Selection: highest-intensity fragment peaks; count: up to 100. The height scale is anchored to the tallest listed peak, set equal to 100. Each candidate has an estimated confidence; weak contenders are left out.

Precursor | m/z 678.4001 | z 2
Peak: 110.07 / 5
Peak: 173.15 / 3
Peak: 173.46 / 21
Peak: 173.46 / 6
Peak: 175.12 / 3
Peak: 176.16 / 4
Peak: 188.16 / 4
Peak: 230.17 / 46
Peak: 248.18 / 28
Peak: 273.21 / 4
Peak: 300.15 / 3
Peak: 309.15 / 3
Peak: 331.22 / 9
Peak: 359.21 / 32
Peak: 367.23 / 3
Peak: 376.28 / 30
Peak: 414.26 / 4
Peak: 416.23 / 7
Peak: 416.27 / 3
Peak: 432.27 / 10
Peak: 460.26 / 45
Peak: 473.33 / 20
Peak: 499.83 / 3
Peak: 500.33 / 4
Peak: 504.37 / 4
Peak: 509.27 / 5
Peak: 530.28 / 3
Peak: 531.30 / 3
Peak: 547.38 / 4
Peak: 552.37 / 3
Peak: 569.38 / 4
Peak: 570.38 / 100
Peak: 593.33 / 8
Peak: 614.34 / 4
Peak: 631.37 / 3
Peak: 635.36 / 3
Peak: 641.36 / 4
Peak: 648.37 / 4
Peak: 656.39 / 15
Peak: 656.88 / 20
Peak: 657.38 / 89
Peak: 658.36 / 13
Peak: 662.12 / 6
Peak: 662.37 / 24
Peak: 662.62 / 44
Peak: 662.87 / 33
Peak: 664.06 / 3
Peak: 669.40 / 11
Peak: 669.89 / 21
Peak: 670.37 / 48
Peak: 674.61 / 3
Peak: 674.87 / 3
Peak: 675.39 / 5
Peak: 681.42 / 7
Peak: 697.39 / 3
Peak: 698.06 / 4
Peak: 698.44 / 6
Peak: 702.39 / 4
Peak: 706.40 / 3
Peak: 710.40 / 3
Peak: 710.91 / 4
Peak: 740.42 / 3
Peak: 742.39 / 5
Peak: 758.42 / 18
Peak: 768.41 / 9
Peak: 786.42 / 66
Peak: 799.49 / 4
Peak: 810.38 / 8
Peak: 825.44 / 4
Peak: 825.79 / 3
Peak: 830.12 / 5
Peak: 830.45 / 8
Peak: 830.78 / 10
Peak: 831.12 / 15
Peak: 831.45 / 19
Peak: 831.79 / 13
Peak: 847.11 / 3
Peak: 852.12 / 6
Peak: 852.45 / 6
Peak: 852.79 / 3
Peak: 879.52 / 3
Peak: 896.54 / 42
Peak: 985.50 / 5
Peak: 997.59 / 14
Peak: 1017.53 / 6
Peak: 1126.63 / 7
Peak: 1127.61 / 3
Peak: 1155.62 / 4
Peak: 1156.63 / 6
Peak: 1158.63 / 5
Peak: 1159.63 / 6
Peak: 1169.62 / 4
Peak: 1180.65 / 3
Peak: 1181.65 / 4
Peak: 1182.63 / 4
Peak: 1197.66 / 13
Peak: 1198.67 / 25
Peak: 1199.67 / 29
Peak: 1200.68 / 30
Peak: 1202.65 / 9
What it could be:
1. (tmt)-ETPTQPPK(tmt), 0.99
Calculated mass: 1354.7862 Da
Error: -0.4 ppm
Explained intensity: 41%
Bond coverage: 7 of 7
Precursor neutral mass: 1354.786 Da
Order taken from the database: none
Labelled peaks: y1 at 376.28; y2 at 473.33; y3 at 570.38; y4 at 698.44; y5 at 799.49; y6 at 896.54; y7 at 997.59; b1 at 359.21; b2 at 460.26; b4 at 658.36; b5 at 786.42; y3-H2O at 552.37; y4-NH3 at 681.42; y6-NH3 at 879.52; b5-H2O at 768.41; a1 at 331.22; a2 at 432.27; a5 at 758.42; p-H2O++ at 669.40; p-NH3++ at 669.89; TPT internal at 300.15; intact tag at 230.17

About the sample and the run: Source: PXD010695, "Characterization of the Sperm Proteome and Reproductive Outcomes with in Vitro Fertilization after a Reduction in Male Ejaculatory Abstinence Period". Biological source: Homo sapiens. The sample: material: sperm from semen; clinical group: normal. Enzyme used for proteolysis: trypsin. Mass spectrometer: Orbitrap Fusion. Fragmentation method: HCD.